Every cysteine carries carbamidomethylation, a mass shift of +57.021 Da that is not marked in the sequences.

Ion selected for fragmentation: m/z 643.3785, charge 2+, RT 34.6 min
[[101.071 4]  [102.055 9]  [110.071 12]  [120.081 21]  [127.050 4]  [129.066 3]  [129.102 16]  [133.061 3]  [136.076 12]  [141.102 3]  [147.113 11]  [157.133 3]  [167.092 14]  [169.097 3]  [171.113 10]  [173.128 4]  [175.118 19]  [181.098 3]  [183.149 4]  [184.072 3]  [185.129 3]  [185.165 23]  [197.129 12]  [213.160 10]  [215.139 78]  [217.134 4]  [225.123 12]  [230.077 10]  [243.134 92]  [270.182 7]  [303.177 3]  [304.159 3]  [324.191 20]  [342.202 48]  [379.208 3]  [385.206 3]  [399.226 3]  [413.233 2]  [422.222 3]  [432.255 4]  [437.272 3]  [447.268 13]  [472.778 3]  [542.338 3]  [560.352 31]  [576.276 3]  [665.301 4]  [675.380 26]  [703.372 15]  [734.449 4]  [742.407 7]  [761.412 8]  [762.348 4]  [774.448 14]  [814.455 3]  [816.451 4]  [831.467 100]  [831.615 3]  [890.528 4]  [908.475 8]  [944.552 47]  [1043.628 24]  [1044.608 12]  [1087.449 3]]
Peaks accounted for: 102.055 [a1] | 129.102 [y1-H2O] | 147.113 [y1] | 171.113 [internal IG] | 185.165 [internal IV-CO] | 213.160 [internal IV] | 215.139 [a2] | 225.123 [b2-H2O] | 243.134 [b2] | 270.182 [internal VIG] | 324.191 [b3-H2O] | 342.202 [b3] | 385.206 [internal IGVD] | 437.272 [b4-H2O] | 447.268 [y4] | 472.778 [y9++] | 542.338 [y5-H2O] | 560.352 [y5] | 675.380 [y6] | 774.448 [y7] | 831.467 [y8] | 944.552 [y9] | 1043.628 [y10]
Leading candidate: EIVIGVDLGSRK
Chance of being right: 0.50
Also possible: EIVIGVDIGSRK (0.50)
Neutral mass: 1284.742 Da

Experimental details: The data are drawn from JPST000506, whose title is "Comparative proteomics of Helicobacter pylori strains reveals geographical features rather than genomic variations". Sample conditions: organism: Helicobacter pylori. Proteolytic enzyme: trypsin.